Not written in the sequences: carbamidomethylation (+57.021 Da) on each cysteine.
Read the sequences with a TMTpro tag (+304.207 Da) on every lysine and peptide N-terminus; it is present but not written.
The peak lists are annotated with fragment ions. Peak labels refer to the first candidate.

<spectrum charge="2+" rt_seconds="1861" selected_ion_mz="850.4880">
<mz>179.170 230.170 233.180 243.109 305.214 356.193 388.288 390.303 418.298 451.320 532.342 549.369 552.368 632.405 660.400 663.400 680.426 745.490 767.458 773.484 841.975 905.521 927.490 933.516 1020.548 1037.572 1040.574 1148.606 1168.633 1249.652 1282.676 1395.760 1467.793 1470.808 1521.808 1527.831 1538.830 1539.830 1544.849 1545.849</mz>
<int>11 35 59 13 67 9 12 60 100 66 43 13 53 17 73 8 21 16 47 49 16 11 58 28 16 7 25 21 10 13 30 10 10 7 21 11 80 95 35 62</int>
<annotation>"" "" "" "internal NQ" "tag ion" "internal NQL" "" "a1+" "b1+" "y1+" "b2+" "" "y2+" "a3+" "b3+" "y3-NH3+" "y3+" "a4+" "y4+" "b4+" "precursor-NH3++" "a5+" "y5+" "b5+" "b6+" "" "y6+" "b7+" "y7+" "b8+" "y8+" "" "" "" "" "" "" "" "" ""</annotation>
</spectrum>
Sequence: INQLCSQTK
Confidence: 0.99
Monoisotopic mass: 1698.9584 Da
Backbone bonds with an ion: 8 of 8
From protein: Gamma-interferon-inducible protein 16 (IFI16, Q16666)
Taxon: Homo sapiens
Precursor neutral mass: 1698.961 Da

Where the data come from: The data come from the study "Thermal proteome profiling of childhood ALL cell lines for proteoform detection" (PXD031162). This one is from Homo sapiens. Thermal proteome profiling of 20 childhood B cell precursor acute lymphoblastic leukemia cell lines was used to detect functional proteoform groups from peptide melting curves and to link proteoform thermal stability to drug sensitivity. Each TMTpro 16-plex set combines eight heating temperatures (41–63 °C) of two cell lines and was deeply fractionated by HiRIEF before LC-MS/MS. Protease used: trypsin. Setup: Q Exactive HF, HCD.